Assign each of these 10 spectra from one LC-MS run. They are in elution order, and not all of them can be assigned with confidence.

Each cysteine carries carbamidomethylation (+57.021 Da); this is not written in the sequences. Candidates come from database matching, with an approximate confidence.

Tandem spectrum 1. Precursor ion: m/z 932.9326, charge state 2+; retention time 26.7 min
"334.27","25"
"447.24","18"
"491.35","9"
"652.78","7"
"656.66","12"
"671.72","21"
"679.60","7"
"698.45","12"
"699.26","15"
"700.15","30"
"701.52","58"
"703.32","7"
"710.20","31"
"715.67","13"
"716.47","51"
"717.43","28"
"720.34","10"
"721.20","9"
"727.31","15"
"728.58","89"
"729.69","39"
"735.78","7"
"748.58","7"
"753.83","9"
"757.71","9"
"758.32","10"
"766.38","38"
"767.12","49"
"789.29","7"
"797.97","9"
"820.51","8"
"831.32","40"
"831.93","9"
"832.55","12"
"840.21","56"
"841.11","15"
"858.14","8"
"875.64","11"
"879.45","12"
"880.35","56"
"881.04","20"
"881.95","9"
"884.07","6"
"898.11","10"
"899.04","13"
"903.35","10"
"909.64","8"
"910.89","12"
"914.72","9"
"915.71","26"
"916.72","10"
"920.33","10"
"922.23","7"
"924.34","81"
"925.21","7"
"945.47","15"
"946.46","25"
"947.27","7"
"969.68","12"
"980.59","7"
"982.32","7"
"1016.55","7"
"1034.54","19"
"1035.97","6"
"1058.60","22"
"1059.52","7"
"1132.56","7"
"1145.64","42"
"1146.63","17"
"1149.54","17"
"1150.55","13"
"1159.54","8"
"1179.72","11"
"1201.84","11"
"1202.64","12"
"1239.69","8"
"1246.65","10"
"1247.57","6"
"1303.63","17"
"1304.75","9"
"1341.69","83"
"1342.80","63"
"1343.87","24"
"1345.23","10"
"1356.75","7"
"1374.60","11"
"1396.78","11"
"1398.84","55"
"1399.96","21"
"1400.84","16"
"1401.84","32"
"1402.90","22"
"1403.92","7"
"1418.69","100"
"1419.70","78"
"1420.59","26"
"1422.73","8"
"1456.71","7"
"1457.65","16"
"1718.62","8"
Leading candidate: DAFIN[Deamidated]GTSLNDPQSQEK (0.98)
Matched intensity: 40%
Labelled peaks: b3 at 334.27; b4 at 447.24; y4 at 491.35; y6-H2O at 698.45; b7-NH3 at 703.32; y13++ at 710.20; y6 at 716.47; y6 13C at 717.43; b7 at 720.34; y14++ at 766.38; b8-H2O at 789.29; y7 at 831.32; y15++ at 840.21; y16++ at 875.64; precursor-H2O++ at 924.34; y8 at 945.47; b10-H2O at 1016.55; b10 at 1034.54; y9 at 1058.60; y9 13C at 1059.52; b11-NH3 at 1132.56; y10 at 1145.64; y10 13C at 1146.63; b11 at 1149.54; b11 13C at 1150.55; y11 or b12 at 1246.65; y12 at 1303.63; y12 13C at 1304.75; b13-H2O at 1356.75; b13 at 1374.60; y13 at 1418.69; y13 13C at 1419.70

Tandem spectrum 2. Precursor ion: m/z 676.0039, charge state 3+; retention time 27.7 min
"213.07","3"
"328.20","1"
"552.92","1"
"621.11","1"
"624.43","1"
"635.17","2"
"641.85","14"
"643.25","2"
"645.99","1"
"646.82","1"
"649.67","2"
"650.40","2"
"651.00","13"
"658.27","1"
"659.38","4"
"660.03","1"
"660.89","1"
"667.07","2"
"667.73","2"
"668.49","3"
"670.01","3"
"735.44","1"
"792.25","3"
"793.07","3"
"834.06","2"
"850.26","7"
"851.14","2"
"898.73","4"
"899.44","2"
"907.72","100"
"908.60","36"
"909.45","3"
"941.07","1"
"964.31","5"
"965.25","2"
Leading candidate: VIDDN[Deamidated]DIHTEDVGVGSIVK (0.30)
Labelled peaks: b2 at 213.07; y7 at 659.38; y13-H2O++ at 668.49; precursor-H2O+++ at 670.01; y15++ at 792.25; y16++ at 850.26; y17++ at 907.72; y18++ at 964.31

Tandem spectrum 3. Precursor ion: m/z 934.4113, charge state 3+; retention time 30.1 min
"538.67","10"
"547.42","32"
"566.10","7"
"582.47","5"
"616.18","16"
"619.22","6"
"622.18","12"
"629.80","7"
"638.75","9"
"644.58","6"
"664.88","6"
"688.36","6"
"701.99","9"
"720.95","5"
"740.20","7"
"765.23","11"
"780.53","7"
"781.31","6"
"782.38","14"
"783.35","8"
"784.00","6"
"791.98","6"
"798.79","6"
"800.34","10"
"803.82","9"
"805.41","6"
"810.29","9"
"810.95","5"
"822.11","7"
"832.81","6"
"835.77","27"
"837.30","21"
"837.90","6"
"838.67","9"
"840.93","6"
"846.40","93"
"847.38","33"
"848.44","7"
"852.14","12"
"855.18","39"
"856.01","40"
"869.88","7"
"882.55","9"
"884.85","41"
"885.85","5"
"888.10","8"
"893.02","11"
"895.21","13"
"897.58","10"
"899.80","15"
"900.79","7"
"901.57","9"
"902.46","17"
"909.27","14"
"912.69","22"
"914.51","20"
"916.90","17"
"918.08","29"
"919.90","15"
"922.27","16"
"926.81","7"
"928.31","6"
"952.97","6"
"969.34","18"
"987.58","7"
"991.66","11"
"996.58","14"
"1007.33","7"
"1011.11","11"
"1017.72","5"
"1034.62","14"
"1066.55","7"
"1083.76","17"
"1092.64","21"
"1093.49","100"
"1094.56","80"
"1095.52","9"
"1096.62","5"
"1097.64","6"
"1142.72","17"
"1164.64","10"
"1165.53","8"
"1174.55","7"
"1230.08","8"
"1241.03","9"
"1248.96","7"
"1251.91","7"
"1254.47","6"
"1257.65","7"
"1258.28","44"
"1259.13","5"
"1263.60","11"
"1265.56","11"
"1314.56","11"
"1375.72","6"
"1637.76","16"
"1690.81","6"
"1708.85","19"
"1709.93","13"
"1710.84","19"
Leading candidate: LYDYIHDNPQCMSAPVDYTN[Deamidated]DIR (0.95)
Matched intensity: 34%
Labelled peaks: y9++ at 547.42; y5 at 619.22; y6 at 782.38; y6 13C at 783.35; b6 at 805.41; b14++ at 855.18; y15++ at 884.85; y7 at 897.58; b7-H2O at 902.46; b16++ at 952.97; y8 at 996.58; b8 at 1034.62; y9 at 1093.49; y9 13C at 1094.56; b19++ at 1142.72; y10 at 1164.64; y10 13C at 1165.53; b21++ at 1257.65; b13 at 1637.76; b14-H2O at 1690.81; b14 at 1708.85; b14 13C at 1709.93

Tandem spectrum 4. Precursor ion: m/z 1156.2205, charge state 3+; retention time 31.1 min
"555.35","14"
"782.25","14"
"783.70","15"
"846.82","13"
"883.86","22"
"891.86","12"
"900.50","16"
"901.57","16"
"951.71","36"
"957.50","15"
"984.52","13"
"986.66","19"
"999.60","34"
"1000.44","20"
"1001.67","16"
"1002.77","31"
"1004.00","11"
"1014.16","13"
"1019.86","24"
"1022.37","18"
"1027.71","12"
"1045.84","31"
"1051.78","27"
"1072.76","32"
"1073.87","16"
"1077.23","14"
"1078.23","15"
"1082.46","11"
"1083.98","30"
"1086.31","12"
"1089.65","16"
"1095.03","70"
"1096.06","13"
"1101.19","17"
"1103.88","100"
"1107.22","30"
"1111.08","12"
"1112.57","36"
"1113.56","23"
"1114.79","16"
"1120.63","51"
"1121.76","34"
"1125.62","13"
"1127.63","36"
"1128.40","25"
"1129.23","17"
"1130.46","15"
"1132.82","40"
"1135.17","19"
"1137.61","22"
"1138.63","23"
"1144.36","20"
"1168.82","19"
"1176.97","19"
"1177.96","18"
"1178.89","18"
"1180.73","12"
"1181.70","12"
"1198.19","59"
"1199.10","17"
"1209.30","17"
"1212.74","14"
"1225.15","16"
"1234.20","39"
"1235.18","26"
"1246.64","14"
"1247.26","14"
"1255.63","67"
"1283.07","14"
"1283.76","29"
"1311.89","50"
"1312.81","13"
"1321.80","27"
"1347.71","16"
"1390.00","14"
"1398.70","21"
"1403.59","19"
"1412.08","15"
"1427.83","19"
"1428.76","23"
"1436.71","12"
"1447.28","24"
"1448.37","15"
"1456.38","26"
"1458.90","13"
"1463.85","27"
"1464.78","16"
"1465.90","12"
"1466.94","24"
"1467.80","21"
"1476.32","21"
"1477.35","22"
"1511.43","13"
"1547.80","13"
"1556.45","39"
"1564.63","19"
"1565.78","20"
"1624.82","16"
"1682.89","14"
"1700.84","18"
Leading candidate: VVDSLEEAIDHIN[Deamidated]TYGSGHTDVIVTEDEAHAK isolated at M+1 (0.85)
Matched intensity: 26%
Labelled peaks: y5 at 555.35; y8 at 900.50; b18++ at 951.71; y9 at 999.60; y9 13C at 1000.44; y10 at 1112.57; y10 13C at 1113.56; y22++ at 1198.19; b23++ at 1234.20; y23++ at 1255.63; b24++ at 1283.76; b12 at 1321.80; y25++ at 1347.71; b26++ at 1398.70; y13 at 1427.83; b13 at 1436.71; b27++ at 1456.38; b29++ at 1556.45; b30++ at 1624.82; b15-H2O at 1682.89; b15 at 1700.84

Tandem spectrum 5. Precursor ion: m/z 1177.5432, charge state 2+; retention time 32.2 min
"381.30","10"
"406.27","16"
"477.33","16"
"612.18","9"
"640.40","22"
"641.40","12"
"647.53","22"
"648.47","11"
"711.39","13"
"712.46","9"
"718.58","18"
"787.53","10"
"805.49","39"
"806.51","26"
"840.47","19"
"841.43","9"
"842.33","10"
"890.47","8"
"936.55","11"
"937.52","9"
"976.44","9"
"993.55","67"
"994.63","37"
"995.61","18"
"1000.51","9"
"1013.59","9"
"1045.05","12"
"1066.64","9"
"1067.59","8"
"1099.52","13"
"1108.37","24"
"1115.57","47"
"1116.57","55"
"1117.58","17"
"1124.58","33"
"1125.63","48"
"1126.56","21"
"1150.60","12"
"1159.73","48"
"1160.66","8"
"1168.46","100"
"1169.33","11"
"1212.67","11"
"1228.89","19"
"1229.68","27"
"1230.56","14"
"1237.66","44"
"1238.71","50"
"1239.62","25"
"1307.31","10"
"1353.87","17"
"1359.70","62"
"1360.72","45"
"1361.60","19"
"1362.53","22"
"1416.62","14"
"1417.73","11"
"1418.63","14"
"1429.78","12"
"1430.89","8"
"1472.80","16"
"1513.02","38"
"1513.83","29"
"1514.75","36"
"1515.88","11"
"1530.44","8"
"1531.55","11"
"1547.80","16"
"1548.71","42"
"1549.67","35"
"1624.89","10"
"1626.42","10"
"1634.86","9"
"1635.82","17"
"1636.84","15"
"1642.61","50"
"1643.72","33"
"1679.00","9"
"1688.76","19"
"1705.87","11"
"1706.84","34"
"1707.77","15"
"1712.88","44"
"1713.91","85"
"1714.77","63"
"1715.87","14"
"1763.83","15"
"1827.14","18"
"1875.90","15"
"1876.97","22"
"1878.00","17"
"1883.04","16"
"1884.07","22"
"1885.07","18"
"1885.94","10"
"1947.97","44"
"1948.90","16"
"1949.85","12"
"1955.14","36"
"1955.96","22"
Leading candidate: HFNAGIAECDLMGMSAGLATTGK isolated at M+2 (0.98)
Matched intensity: 35%
Labelled peaks: b3-H2O at 381.30; y4 at 406.27; y5 at 477.33; b6 at 640.40; b6 13C at 641.40; y7 at 647.53; y7 13C at 648.47; b7 at 711.39; y8 at 718.58; y9-H2O at 787.53; y9 at 805.49; y9 13C at 806.51; b8 at 840.47; b8 13C at 841.43; y10 at 936.55; y10 13C at 937.52; y11 at 993.55; y11 13C at 994.63; b9 at 1000.51; y22++ at 1108.37; b10 at 1115.57; y12 at 1124.58; y13 at 1237.66; b12 at 1359.70; b12 13C at 1360.72; b13 at 1416.62; b13 13C at 1417.73; b14 at 1547.80; b15 at 1634.86; b16-NH3 at 1688.76; b16 at 1705.87; y17 at 1712.88; b18 at 1875.90; y19 at 1883.04; y19 13C at 1884.07

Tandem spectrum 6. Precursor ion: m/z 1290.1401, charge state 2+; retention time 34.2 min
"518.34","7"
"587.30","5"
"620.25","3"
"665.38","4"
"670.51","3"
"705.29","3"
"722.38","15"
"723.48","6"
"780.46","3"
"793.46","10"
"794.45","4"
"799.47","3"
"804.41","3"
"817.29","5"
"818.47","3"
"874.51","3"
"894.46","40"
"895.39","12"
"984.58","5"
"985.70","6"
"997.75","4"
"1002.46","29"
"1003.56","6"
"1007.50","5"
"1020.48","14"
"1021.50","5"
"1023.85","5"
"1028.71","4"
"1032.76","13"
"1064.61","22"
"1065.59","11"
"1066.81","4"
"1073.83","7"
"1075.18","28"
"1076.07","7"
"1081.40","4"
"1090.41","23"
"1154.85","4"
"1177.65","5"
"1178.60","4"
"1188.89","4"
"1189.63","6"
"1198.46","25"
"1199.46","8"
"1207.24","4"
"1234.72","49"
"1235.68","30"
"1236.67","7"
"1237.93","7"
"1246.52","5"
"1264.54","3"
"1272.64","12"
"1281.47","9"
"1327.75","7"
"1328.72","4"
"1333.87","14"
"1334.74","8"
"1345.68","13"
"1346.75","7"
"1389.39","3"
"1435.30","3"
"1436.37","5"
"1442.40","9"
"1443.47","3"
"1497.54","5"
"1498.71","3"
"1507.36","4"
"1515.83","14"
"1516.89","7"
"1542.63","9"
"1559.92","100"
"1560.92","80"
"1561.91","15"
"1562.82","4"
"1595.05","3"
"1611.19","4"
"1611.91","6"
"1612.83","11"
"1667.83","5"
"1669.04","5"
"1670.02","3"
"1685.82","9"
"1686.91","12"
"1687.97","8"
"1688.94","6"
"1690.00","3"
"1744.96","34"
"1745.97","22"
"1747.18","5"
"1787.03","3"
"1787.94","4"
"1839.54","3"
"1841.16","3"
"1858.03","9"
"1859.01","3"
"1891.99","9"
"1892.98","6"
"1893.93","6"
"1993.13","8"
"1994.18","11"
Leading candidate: LASEN[Deamidated]ATFGQPEVGLGITAGFGGTQR (0.95)
Matched intensity: 73%
Labelled peaks: y5 at 518.34; b6 at 587.30; y6 at 665.38; b7-H2O at 670.51; y7-NH3 at 705.29; y7 at 722.38; y7 13C at 723.48; y16++ at 780.46; y8 at 793.46; y8 13C at 794.45; b9-H2O at 874.51; y9 at 894.46; y9 13C at 895.39; b10-H2O at 1002.46; y10 at 1007.50; b10 at 1020.48; b10 13C at 1021.50; y21++ at 1032.76; y11 at 1064.61; y11 13C at 1065.59; y22++ at 1090.41; y12 at 1177.65; y12 13C at 1178.60; y24++ at 1198.46; y13 at 1234.72; y13 13C at 1235.68; b12 at 1246.52; precursor-H2O++ at 1281.47; b13-H2O at 1327.75; y14 at 1333.87; y14 13C at 1334.74; b13 at 1345.68; b13 13C at 1346.75; b15 at 1515.83; b15 13C at 1516.89; y16 at 1559.92; y16 13C at 1560.92; b17-H2O at 1667.83; b17 at 1685.82; y17 at 1687.97; y17 13C at 1688.94; y18 at 1744.96; y18 13C at 1745.97; b18 at 1787.03; b18 13C at 1787.94; b19 at 1858.03; b19 13C at 1859.01; y19 at 1891.99; y19 13C at 1892.98; y20 at 1993.13; y20 13C at 1994.18

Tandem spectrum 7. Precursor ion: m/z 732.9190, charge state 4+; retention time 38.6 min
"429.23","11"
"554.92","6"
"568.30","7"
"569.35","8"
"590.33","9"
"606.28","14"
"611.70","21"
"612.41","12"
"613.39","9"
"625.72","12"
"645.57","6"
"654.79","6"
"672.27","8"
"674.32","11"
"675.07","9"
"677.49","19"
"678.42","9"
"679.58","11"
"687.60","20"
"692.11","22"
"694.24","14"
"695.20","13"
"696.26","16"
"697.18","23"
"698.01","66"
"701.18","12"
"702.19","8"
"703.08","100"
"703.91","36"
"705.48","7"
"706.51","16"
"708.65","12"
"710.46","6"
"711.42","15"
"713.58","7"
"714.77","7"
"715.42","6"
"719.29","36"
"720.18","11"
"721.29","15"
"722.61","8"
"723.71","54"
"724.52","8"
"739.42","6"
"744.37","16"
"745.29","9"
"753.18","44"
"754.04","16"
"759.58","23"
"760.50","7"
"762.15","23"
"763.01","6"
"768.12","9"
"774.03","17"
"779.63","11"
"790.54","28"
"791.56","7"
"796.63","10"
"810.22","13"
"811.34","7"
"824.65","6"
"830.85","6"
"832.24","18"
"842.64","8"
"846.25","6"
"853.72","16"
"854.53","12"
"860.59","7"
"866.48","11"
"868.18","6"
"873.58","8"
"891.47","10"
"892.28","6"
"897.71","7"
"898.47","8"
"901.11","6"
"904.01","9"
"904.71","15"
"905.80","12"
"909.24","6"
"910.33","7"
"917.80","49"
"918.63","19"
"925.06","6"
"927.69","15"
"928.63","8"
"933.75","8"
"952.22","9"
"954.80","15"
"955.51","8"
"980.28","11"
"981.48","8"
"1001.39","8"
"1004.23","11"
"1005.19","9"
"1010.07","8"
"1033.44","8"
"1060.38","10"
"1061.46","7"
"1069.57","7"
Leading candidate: VILLEKPDSILSTLGGQTGLTLSMQLAK isolated at M+2 (0.99)
Matched intensity: 23%
Labelled peaks: b5 at 568.30; y5 at 590.33; y6 at 677.49; y6 13C at 678.42; y14++ at 703.08; b14-H2O++ at 753.18; y15++ at 759.58; b14++ at 762.15; y7 or b15++ at 790.54; y16++ or b16-H2O++ at 810.22; y17++ at 853.72; y8-H2O at 873.58; y8 at 891.47; y8 13C at 892.28; b18++ at 933.75

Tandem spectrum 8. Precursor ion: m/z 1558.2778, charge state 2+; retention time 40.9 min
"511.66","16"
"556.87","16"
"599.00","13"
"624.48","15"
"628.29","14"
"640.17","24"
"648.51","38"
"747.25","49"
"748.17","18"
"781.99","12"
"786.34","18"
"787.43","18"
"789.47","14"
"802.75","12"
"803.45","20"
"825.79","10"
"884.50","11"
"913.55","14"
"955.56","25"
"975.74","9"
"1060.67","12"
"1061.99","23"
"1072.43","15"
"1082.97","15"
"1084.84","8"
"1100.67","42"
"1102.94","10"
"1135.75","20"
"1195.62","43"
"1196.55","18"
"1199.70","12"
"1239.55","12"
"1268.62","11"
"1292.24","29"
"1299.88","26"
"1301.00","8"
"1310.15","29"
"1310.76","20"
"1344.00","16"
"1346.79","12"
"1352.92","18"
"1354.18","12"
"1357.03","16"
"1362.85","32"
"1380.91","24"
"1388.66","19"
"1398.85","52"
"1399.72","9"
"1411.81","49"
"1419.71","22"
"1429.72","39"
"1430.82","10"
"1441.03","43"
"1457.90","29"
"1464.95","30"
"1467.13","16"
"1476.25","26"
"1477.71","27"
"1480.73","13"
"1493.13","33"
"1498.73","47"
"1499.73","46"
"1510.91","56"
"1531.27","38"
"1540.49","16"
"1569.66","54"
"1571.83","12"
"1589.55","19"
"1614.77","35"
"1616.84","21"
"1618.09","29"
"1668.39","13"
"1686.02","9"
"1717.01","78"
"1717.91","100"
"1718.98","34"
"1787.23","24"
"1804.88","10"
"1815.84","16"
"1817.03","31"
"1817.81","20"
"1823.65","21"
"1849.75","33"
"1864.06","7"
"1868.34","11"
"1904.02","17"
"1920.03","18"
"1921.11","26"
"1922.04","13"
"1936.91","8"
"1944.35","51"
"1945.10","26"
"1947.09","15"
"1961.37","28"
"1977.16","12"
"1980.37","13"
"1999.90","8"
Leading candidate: VGVIGAGTMGSGIAQVFASTDGYEVVLCDIK isolated at M+1 (0.99)
Matched intensity: 39%
Labelled peaks: y5 at 648.51; y6 at 747.25; y6 13C at 748.17; b9 at 786.34; y8 at 975.74; b13 at 1100.67; y10 at 1195.62; y10 13C at 1196.55; b15 at 1299.88; b15 13C at 1301.00; y11 at 1310.76; b16-H2O at 1380.91; b16 at 1398.85; b16 13C at 1399.72; y12 at 1411.81; y13-H2O at 1480.73; y13 at 1498.73; y13 13C at 1499.73; y14 at 1569.66; b18 at 1616.84; b19-H2O at 1686.02; y15 at 1717.01; y15 13C at 1717.91; b20 at 1804.88; y16 at 1815.84; b21 at 1920.03; y17 at 1944.35; b22 at 1977.16

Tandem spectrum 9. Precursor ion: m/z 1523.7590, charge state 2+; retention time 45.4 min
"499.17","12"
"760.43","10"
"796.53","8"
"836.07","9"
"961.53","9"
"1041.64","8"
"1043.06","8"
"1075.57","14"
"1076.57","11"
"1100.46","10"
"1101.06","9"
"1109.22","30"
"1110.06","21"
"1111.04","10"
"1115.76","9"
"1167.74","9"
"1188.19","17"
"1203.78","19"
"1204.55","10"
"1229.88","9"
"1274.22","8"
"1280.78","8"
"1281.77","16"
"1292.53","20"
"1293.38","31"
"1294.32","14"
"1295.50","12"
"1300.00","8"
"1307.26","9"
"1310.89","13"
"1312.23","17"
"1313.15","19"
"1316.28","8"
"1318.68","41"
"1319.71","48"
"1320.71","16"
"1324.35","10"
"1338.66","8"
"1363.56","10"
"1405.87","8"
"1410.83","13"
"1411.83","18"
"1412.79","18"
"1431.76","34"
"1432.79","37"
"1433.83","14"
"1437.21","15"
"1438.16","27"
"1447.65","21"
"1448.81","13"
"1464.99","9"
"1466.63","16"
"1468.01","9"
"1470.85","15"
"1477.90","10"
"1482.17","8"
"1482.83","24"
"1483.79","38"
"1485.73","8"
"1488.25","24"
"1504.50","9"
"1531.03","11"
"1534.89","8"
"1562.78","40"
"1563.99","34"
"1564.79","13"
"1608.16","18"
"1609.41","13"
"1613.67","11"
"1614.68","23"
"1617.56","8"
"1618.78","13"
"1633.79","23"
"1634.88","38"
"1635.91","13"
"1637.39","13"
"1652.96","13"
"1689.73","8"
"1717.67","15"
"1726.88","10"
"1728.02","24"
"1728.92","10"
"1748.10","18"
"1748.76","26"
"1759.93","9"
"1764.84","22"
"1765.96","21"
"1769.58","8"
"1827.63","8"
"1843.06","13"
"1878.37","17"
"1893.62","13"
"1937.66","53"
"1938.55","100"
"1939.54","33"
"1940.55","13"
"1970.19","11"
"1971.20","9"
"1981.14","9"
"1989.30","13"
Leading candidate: ILGEAQALQDQLMAMIDQDAENFAPLAK isolated at M+2 (0.85)
Matched intensity: 21%
Labelled peaks: y7 at 760.43; b8 at 796.53; y10 at 1075.57; y10 13C at 1076.57; b11 at 1167.74; y11 at 1203.78; b12 at 1280.78; y12 at 1318.68; b13 at 1411.83; b13 13C at 1412.79; y13 at 1431.76; y13 13C at 1432.79; b14 at 1482.83; y14 at 1562.78; y15 at 1633.79; b16 at 1726.88; y16 at 1764.84; y16 13C at 1765.96

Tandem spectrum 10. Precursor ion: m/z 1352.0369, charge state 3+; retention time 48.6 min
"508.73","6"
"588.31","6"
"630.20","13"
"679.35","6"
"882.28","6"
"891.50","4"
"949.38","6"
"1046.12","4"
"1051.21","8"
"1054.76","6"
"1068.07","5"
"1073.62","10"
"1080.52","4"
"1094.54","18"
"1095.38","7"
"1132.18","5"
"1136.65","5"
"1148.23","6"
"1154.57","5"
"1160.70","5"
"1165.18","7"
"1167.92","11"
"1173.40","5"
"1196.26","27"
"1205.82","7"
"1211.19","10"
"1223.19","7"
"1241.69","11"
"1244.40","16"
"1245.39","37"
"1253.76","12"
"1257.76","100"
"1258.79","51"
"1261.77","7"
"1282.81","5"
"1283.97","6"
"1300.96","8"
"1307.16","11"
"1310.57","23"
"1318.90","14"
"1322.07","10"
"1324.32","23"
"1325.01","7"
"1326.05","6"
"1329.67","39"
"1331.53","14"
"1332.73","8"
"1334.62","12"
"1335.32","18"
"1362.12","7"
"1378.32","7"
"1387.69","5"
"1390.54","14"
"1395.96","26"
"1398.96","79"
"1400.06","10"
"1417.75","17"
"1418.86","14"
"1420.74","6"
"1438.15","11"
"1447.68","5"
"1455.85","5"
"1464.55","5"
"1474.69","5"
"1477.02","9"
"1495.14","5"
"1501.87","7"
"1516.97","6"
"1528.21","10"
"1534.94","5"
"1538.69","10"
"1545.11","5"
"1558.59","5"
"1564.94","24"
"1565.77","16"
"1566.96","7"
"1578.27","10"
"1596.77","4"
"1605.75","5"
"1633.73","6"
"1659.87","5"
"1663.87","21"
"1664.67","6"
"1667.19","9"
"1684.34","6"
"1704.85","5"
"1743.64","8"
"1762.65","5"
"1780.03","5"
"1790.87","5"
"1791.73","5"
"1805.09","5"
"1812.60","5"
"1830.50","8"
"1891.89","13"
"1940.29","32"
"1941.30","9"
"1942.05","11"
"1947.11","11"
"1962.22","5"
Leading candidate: DINEAAALINELKPLVEGAEAEVVFCPPYVDLVEAVR isolated at M+1 (0.90)
Matched intensity: 44%
Labelled peaks: b20++ at 1046.12; b11-H2O at 1136.65; b11 at 1154.57; y10 at 1160.70; b24++ at 1245.39; y11 at 1257.76; y11 13C at 1258.79; b25++ at 1318.90; y24++ at 1329.67; b13 at 1395.96; b26++ at 1398.96; y12 at 1417.75; y12 13C at 1418.86; y13 at 1564.94; y13 13C at 1565.77; y14 at 1663.87; b31++ at 1684.34; y16 at 1891.89; b36++ at 1940.29; b19 at 1962.22

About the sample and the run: organism=Eubacterium limosum. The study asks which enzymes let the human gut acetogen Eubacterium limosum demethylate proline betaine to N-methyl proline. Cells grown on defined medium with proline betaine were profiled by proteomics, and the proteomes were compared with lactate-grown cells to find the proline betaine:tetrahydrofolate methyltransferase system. The sample: strain: ATCC 8486; material: cells; medium: defined medium with 50 mM proline betaine; treatment: growth substrate proline betaine. The proteins underwent trypsin digestion. Mass spectrometer used: Orbitrap Fusion. Expect fragment mass errors of up to 0.5 m/z.